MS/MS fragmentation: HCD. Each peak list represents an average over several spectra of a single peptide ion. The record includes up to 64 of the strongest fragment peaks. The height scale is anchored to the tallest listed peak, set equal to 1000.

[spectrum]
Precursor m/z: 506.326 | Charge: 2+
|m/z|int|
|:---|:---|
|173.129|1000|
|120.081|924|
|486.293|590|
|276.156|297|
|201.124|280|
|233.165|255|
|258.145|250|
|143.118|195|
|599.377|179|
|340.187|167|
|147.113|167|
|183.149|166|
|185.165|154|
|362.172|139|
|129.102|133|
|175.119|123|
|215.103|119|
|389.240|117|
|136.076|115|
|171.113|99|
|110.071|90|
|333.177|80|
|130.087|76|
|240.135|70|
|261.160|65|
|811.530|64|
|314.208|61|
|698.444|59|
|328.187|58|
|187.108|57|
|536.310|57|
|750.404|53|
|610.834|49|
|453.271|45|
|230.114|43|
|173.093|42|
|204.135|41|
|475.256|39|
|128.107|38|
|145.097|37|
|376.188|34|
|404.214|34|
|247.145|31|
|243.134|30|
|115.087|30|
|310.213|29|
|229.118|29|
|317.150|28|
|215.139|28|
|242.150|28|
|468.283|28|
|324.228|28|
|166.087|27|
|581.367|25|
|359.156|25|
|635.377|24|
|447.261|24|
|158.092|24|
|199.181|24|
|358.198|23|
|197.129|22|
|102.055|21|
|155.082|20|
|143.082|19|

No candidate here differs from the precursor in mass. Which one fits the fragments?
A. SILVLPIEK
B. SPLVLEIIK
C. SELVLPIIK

Chosen: A (SILVLPIEK). Match counts for b and y ions: 9 for A, 1 for B and 1 for C.

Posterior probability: 99%
What each peak is: 102.055 imm E; 129.102 y1-H2O; 130.087 y1-NH3; 147.113 y1; 173.129 a2; 201.124 b2; 215.139 int. IE-CO; 243.134 int. IE; 258.145 y2-H2O; 276.156 y2; 310.213 int. VLP; 314.208 b3; 324.228 int. LPI; 340.187 int. PIE; 389.240 y3; 453.271 int. LPIE; 468.283 y4-H2O; 486.293 y4; 581.367 y5-H2O; 599.377 y5; 698.444 y6; 811.530 y7